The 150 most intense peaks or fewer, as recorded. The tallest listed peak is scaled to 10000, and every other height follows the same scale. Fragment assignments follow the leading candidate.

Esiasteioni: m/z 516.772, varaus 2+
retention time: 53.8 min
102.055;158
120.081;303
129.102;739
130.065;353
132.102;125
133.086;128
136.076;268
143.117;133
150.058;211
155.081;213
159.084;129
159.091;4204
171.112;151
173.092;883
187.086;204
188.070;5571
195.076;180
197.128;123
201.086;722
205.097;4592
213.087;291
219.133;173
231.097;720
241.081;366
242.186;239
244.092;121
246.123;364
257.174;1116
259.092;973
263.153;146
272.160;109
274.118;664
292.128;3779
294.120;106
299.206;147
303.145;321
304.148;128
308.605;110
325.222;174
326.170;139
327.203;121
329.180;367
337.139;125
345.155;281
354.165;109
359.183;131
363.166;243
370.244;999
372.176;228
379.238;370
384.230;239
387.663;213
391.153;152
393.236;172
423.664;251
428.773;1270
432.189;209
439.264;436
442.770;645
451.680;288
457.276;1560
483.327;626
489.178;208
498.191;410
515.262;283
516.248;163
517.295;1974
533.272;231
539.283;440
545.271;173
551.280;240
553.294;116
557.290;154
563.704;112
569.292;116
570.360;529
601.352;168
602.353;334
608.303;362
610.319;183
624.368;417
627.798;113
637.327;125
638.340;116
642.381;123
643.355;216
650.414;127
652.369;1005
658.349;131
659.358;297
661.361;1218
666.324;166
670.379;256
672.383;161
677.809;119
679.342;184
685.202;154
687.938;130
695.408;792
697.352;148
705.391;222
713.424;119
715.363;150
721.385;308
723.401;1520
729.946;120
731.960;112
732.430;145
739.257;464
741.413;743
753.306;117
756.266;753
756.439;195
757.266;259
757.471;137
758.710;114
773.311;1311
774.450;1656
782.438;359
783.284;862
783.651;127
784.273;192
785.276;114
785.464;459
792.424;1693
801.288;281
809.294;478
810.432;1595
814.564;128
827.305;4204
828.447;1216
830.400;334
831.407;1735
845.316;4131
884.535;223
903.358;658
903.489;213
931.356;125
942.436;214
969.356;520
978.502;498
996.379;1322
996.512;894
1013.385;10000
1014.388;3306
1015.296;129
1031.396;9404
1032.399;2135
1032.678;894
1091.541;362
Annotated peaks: 205.097 is y1+ +W | 292.128 is y2+ +S | 363.166 is y3+ +A | 533.272 is y5+ +GL | 661.361 is y6+ +K | 774.450 is y7+ +I | 903.489 is y8+ +E | 259.092 is b2+ +EE | 372.176 is b3+ +I | 557.290 is b5+ +KG | 670.379 is b6+ +L | 741.413 is b7+ +A | 828.447 is b8+ +S | 187.086 is y1-H2O+ | 274.118 is y2-H2O+ | 345.155 is y3-H2O+ | 643.355 is y6-H2O+ | 756.439 is y7-H2O+ | 241.081 is b2-H2O+ | 354.165 is b3-H2O+ | 539.283 is b5-H2O+ | 652.369 is b6-H2O+ | 723.401 is b7-H2O+ | 810.432 is b8-H2O+ | 102.055 is a1+ | 231.097 is a2+ | 642.381 is a6+ | 272.160 is int(LAS) | 299.206 is int(IKG) | 329.180 is int(GLAS) | 370.244 is int(KGLA) | 159.091 is imm W
Best hit: EEIKGLASW
Posterior probability: 99%
Competing matches: n/a
Molecular formula: C47H73N11O15; Theoretical neutral mass: 1031.5288 Da; Explained intensity: 27%; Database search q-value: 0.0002; Protein: Sulfhydryl oxidase 2 (QSOX2, Q6ZRP7); Organism: Homo sapiens; Stretches of unproven order: none

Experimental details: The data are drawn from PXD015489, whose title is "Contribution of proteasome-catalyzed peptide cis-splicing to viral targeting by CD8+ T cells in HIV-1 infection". Derived from Homo sapiens. The study asks whether proteasome-catalyzed peptide cis-splicing generates HLA class I-bound HIV-1 epitopes on infected cells. HLA-I peptides were immunoprecipitated from HIV-1-infected and uninfected human cell lines (C8166 T cells and CD4.221 single HLA allele transfectants) and sequenced de novo by LC-MS/MS to find spliced viral peptides. Conditions of this sample: strain: C8166; material: T cell line cells; treatment: HIV-1 IIIB infection; extract: HLA class I-bound peptides (W6/32 immunoprecipitation). Prep note: protease digestion skipped. Acquired on Orbitrap Fusion Lumos.